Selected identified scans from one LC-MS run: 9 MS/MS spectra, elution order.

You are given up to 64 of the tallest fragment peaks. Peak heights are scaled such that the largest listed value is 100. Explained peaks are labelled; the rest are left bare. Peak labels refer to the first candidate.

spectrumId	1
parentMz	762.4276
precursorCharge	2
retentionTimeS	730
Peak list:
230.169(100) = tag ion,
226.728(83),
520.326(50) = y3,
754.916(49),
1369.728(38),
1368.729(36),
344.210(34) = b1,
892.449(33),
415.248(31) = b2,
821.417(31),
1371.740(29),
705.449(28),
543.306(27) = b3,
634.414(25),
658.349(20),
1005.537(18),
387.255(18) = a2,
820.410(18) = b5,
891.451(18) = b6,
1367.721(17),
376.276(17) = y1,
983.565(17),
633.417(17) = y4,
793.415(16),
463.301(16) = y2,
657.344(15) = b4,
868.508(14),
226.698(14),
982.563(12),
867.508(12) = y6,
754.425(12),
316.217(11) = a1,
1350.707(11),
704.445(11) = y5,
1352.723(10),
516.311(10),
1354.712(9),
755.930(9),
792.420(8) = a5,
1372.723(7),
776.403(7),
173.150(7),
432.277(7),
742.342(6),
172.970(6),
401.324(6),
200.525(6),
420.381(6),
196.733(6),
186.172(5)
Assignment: (+229.16)-NAQNYAIGSK(+229.16)
Match confidence: confident, 99%
Formula: C61[13C]8H112N16[15N]2O20; Neutral mass: 1522.841 Da

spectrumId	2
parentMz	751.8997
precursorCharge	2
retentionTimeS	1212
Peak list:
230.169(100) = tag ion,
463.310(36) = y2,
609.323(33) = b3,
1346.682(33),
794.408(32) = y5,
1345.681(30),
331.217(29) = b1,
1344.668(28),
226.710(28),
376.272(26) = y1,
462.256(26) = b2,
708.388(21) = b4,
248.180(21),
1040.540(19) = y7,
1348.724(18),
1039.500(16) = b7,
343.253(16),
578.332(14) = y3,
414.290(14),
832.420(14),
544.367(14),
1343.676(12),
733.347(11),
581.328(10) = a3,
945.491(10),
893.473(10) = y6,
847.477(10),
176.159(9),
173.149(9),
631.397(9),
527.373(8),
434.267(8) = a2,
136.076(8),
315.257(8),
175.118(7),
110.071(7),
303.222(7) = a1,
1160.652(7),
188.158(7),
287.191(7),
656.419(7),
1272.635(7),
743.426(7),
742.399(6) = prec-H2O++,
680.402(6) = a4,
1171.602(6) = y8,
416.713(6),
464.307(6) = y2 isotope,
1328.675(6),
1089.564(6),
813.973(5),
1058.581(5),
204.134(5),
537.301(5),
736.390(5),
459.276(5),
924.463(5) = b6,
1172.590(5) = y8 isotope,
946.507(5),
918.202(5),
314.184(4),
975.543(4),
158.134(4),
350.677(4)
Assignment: (+229.16)-TMFVSEDSK(+229.16) selected as M+1
Match confidence: confident, 99%
Formula: C60[13C]8H110N12[15N]2O21S; Neutral mass: 1501.785 Da (M+1 peak)

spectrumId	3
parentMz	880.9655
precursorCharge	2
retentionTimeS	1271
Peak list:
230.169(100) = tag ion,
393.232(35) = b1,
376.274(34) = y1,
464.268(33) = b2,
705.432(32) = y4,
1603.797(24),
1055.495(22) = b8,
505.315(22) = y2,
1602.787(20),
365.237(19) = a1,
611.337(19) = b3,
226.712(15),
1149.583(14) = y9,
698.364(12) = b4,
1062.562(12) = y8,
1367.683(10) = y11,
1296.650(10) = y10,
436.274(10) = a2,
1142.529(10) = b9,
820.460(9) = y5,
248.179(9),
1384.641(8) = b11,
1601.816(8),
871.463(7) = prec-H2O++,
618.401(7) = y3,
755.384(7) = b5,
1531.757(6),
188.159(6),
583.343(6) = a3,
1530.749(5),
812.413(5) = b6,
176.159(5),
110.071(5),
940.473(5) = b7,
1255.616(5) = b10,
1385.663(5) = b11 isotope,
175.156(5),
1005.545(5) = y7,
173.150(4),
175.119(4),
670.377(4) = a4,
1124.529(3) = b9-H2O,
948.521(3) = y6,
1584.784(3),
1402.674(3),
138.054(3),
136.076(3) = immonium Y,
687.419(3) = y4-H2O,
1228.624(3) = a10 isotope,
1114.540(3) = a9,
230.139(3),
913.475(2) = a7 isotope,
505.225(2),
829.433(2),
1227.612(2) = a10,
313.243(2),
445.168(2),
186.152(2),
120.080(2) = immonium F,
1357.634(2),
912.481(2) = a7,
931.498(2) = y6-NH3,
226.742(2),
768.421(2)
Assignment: (+229.16)-YAFSGGQDSIEK(+229.16) selected as M+1
Match confidence: confident, 99%
Formula: C73[13C]8H124N16[15N]2O25; Neutral mass: 1759.916 Da (M+1 peak)

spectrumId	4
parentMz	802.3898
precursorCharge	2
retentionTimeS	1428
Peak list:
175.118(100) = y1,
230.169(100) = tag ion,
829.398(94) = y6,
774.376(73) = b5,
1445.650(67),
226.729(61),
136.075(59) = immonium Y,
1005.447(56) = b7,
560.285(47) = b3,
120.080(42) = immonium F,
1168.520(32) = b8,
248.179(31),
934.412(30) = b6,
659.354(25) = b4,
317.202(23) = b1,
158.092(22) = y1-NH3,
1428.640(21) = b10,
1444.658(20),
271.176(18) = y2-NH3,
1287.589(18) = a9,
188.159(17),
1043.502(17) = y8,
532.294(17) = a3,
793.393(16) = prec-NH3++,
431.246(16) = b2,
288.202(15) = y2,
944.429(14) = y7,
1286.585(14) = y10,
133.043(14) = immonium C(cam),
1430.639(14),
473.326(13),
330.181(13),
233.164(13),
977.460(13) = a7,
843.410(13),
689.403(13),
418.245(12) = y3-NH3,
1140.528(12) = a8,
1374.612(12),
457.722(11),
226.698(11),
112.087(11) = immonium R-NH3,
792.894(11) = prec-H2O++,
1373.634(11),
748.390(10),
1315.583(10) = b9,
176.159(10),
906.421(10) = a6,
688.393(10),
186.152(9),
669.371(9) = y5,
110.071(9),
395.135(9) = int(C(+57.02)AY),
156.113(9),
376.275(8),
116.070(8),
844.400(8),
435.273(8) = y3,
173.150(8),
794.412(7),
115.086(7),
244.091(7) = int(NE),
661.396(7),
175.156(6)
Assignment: (+229.16)-SNEVDC(+57.02)AYFLR selected as M+1
Match confidence: confident, 99%
Formula: C67[13C]4H108N17[15N]O22S; Neutral mass: 1602.765 Da (M+1 peak)

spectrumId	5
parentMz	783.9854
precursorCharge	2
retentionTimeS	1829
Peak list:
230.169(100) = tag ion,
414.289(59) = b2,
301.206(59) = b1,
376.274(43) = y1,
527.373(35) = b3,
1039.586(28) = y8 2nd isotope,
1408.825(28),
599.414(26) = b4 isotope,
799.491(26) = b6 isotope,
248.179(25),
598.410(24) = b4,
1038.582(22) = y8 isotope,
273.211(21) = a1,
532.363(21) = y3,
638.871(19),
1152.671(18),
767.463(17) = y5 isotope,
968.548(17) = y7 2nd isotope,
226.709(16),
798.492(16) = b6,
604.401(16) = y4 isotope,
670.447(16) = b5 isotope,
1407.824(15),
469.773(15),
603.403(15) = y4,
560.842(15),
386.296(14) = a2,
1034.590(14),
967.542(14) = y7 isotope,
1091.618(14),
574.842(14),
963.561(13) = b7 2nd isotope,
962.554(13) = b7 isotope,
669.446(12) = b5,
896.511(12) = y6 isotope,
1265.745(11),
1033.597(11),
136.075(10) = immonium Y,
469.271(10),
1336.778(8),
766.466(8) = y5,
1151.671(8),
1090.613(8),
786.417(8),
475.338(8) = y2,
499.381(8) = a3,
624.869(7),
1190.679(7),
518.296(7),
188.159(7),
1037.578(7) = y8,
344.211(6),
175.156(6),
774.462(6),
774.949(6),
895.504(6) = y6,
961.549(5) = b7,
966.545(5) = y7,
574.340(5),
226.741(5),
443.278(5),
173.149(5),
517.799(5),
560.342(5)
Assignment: (+229.16)-ALIAAEYAGVK(+229.16) selected as M+3
Match confidence: fairly confident, 90%
Formula: C67[13C]8H124N14[15N]2O19; Neutral mass: 1565.956 Da (M+3 peak)

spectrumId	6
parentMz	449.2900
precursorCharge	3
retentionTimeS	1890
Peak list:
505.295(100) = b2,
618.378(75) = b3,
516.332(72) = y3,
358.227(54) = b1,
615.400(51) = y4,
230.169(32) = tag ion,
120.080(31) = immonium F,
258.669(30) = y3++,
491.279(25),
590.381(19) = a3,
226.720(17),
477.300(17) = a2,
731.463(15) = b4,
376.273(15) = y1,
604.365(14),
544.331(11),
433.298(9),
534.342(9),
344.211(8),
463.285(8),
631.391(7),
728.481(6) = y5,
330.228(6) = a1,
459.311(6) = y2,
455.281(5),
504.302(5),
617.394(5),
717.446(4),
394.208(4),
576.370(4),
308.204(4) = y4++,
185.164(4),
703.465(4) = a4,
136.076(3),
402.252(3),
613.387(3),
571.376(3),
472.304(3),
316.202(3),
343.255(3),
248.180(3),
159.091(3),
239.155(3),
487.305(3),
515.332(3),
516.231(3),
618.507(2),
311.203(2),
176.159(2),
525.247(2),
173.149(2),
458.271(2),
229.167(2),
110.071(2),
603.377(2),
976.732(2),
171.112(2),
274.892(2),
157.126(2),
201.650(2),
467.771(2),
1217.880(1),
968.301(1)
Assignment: (+229.16)-QFLIVGT(-18.01)K(+229.16)
Match confidence: fairly confident, 85%
Formula: C59[13C]8H110N12[15N]2O14; Neutral mass: 1344.848 Da

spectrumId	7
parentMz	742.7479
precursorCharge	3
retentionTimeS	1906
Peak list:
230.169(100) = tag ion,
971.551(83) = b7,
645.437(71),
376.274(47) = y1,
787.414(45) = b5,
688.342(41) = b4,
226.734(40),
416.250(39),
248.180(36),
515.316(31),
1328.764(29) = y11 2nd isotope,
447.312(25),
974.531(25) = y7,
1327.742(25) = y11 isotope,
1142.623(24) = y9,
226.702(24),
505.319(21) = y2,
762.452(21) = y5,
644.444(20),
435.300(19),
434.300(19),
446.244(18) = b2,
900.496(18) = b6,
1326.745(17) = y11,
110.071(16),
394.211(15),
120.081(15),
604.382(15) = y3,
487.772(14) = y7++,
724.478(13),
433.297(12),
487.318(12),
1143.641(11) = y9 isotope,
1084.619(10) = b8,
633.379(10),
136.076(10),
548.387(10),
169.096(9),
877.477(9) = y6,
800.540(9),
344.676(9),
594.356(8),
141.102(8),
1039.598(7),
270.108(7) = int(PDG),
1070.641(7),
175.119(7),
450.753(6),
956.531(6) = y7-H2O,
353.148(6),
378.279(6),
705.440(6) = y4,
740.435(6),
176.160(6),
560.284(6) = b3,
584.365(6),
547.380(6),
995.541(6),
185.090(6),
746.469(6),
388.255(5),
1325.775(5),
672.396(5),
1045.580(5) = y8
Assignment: (+229.16)-TN(+0.98)NQVLALPAPDGTVEK(+229.16)
Match confidence: fairly confident, 95%
Formula: C92[13C]8H166N22[15N]2O32; Neutral mass: 2225.222 Da

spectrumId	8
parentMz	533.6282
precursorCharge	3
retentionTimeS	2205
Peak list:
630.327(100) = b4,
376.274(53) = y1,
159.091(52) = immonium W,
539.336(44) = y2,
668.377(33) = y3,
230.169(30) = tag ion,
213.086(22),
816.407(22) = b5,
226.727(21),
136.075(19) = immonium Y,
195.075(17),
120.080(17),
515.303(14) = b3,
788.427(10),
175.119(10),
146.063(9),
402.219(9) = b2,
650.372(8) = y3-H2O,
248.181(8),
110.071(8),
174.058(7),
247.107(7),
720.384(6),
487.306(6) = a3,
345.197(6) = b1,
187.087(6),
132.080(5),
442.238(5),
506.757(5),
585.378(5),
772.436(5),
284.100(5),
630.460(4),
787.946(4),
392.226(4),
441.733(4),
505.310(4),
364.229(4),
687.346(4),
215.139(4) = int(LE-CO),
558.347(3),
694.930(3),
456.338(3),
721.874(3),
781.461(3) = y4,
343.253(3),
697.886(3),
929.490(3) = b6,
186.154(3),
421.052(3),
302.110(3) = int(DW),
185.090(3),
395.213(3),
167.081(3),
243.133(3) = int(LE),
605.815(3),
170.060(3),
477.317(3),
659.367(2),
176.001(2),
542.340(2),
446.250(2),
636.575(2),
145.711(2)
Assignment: (+229.16)-DGIDWLEYK(+229.16) selected as M+2
Match confidence: confident, 99%
Formula: C69[13C]8H115N13[15N]2O21; Neutral mass: 1597.863 Da (M+2 peak)

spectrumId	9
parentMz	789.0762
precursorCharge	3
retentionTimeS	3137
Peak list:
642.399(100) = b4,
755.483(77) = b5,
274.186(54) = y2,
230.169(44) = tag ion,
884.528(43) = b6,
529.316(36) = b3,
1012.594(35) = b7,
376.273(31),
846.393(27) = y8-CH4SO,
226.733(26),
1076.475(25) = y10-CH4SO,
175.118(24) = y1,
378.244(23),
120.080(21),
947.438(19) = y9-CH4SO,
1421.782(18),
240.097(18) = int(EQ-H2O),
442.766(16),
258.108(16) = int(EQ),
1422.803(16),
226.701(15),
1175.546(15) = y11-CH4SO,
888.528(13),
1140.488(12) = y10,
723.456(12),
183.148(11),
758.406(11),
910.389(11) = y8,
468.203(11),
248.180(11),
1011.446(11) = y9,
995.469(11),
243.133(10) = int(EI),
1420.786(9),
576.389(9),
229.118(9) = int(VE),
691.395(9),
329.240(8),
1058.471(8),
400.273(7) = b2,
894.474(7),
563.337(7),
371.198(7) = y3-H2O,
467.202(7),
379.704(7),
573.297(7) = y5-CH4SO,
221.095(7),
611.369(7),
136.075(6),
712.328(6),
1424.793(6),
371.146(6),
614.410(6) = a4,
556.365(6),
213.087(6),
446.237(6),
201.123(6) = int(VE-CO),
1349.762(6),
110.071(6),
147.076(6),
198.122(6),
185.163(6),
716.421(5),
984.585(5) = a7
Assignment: (+229.16)-AVEILEQLVETGSETM(+15.99)DVR selected as M+1
Match confidence: confident, 99%
Formula: C97[13C]4H171N24[15N]O37S; Neutral mass: 2364.207 Da (M+1 peak)

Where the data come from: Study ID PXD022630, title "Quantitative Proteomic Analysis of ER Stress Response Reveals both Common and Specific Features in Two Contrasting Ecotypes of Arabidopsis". This sample is of Arabidopsis thaliana origin. The proteins were cleaved with trypsin. Run on Q Exactive, fragmented with HCD.